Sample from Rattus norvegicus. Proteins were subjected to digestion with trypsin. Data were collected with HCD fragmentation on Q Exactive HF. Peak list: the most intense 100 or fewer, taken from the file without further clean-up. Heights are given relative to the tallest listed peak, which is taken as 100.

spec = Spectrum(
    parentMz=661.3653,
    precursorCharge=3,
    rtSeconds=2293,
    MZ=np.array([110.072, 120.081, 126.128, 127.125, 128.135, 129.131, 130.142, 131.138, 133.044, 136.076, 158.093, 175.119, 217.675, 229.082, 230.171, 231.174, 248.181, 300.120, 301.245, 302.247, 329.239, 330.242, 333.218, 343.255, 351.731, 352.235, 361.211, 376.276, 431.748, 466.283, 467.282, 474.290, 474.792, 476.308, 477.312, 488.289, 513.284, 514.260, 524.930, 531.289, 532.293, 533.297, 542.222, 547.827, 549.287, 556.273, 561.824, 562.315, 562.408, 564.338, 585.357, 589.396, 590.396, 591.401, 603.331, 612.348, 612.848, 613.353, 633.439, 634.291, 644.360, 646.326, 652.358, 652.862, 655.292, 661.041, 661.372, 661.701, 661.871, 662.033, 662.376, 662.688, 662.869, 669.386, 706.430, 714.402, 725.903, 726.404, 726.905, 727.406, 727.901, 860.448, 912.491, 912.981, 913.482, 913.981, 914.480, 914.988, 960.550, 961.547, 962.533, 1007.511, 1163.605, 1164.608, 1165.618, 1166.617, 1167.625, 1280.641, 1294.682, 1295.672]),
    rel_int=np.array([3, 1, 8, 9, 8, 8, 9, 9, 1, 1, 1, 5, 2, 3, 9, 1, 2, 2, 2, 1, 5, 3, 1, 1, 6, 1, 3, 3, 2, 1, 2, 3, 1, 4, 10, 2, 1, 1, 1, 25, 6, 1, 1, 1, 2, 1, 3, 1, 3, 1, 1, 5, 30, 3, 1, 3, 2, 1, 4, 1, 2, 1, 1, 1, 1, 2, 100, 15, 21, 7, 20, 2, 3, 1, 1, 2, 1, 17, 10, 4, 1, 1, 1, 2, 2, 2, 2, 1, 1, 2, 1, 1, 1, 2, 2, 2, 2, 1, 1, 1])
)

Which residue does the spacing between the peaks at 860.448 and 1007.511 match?
Observed difference: 147.063. Matching residue: phenylalanine (F). Residue mass: 147.068.

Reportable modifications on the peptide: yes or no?
Yes, it is modified: a TMT 6/10/11-plex tag on the N-terminus, a TMT 6/10/11-plex tag on K1 and carbamidomethylation on C3.

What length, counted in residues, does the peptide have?
Length: 13 residues.

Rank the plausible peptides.
(+229.16)-K(+229.16)DC(+57.02)IFTIDPSTAR (0.99)

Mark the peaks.
175.119 y1+
531.289 y5+
860.448 y8+
1007.511 y9+
1280.641 y11+
351.731 b2++
431.748 b3++
488.289 b4++
561.824 b5++
612.348 b6++
726.404 b8++
158.093 y1-NH3+
513.284 y5-H2O+
514.260 y5-NH3+
300.120 int. DPS
120.081 imm. F
133.044 imm. C(cam)
230.171 intact tag
126.128 reporter ion
127.125 reporter ion
128.135 reporter ion
129.131 reporter ion
130.142 reporter ion
131.138 reporter ion
231.174 intact tag iso1
352.235 b2++ iso1
532.293 y5+ iso1
533.297 y5+ iso2
612.848 b6++ iso1
613.353 b6++ iso2
726.905 b8++ iso1
727.406 b8++ iso2
727.901 b8++ iso3